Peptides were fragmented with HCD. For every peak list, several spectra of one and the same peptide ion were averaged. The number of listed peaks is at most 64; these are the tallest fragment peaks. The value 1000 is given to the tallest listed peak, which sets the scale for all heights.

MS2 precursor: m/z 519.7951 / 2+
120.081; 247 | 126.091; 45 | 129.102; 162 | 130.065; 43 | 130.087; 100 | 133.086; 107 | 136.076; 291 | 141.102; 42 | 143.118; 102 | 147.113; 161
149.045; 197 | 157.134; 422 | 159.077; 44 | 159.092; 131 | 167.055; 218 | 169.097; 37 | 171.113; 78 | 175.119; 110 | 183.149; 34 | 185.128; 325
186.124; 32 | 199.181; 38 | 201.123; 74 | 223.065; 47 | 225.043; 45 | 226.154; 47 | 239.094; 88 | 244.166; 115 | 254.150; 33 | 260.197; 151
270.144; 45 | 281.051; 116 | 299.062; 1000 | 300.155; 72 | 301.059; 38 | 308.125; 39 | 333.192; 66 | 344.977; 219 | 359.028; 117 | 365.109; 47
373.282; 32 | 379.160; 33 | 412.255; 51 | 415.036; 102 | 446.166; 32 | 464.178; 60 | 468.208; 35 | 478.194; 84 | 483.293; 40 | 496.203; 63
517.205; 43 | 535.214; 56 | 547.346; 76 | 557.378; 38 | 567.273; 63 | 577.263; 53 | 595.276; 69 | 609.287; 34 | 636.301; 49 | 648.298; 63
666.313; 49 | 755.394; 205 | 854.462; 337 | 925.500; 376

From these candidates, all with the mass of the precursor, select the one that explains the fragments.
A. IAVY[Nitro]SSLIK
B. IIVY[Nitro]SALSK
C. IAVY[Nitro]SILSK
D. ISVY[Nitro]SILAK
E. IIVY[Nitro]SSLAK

Chosen: A (IAVY[Nitro]SSLIK). Count the b and y ions that match: 9 for A, 2 for B, 6 for C, 4 for D and 2 for E.

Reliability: very strong, 99%
Annotated peaks: y_1-H2O 129.10 | y_1-NH3 130.09 | imm. Y 136.08 | y_1 147.11 | a_2 157.13 | b_2 185.13 | y_2 260.20 | y_3 373.28 | int AVY[Nitro] 379.16 | int Y[Nitro]SSL 496.20 | y_5 547.35 | b_6-H2O 648.30 | b_6 666.31 | y_6 755.39 | y_7 854.46 | y_8 925.50